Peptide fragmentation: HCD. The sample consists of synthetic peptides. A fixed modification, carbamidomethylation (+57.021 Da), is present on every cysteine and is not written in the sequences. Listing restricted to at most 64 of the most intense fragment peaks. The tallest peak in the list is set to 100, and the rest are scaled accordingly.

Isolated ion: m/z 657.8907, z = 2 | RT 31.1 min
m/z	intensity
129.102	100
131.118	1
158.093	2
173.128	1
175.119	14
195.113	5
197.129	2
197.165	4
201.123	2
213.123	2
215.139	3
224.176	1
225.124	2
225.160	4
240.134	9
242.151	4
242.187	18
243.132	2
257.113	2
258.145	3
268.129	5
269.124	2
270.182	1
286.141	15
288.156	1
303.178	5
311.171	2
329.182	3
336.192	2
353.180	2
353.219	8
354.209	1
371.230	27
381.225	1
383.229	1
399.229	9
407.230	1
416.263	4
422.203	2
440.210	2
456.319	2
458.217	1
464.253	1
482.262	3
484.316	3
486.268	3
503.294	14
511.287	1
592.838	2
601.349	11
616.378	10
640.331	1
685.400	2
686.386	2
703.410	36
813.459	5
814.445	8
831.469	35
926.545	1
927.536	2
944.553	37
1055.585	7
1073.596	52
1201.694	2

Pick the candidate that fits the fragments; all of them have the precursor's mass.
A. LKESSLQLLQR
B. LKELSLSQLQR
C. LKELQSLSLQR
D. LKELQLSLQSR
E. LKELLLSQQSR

C. Number of matched b and y ions: 9 for A, 11 for B, 14 for C, 11 for D and 9 for E.

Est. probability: 0.99
Fragment assignments:
175.119 y1
303.178 y2
416.263 y3
503.294 y4
616.378 y5
703.410 y6
831.469 y7
944.553 y8
1073.596 y9
1201.694 y10
601.349 y10²⁺
242.187 b2
371.230 b3
484.316 b4
158.093 y1-NH3
486.268 y4-NH3
685.400 y6-H2O
686.386 y6-NH3
813.459 y7-H2O
814.445 y7-NH3
407.230 y7-H2O²⁺
926.545 y8-H2O
927.536 y8-NH3
1055.585 y9-H2O
592.838 y10-NH3²⁺
224.176 b2-H2O
225.160 b2-NH3
353.219 b3-H2O
456.319 a4
173.128 int SL-CO
201.123 int SL
215.139 int EL-CO
225.124 int EL-H2O
240.134 int KE-H2O
242.151 int LQ
243.132 int EL
258.145 int KE
288.156 int SLS
311.171 int LQS-H2O
329.182 int LQS